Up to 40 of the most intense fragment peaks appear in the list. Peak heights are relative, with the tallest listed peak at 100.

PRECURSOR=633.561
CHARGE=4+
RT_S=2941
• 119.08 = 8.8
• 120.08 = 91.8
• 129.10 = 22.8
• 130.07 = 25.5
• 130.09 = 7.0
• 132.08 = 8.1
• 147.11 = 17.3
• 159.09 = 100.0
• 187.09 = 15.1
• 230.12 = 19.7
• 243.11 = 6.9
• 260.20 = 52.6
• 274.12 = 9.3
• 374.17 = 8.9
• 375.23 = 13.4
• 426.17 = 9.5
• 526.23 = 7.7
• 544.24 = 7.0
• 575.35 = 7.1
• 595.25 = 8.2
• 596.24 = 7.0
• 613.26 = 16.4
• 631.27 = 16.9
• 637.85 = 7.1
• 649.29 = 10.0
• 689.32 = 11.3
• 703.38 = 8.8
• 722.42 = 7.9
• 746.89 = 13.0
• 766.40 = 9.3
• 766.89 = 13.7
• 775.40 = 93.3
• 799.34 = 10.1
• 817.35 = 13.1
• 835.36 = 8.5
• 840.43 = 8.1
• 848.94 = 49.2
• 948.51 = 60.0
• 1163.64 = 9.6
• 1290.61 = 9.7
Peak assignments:
* 120.08 = immonium F
* 129.10 = y1-H2O
* 130.09 = y1-NH3
* 147.11 = y1
* 159.09 = immonium W
* 230.12 = b2
* 243.11 = internal-NQ
* 260.20 = y2
* 274.12 = internal-SW
* 374.17 = b4
* 375.23 = y3
* 544.24 = b6-H2O
* 575.35 = y5
* 631.27 = b7-H2O
* 637.85 = y11-NH3^2
* 649.29 = b7
* 689.32 = internal-PEFTVD
* 703.38 = y12^2
* 722.42 = y6
* 746.89 = y13^2
* 766.40 = y14-H2O^2
* 766.89 = y14-NH3^2
* 775.40 = y14^2
* 817.35 = b8-H2O
* 835.36 = b8
* 840.43 = y15-NH3^2
* 848.94 = y15^2
* 948.51 = y8
* 1163.64 = y10
Rank 1: TQGSSTSWFGSNQSKPEFTVDLK - very high
Chemical formula: C111H167N29O39 | Bonds covered: 14 of 22 | From protein: Rho GTPase-activating protein 12 (ARHGAP12, Q8IWW6) | Taxon: Homo sapiens

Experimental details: Species of origin: Homo sapiens. Proteolytic enzyme: trypsin. Note that fragmentation was by HCD.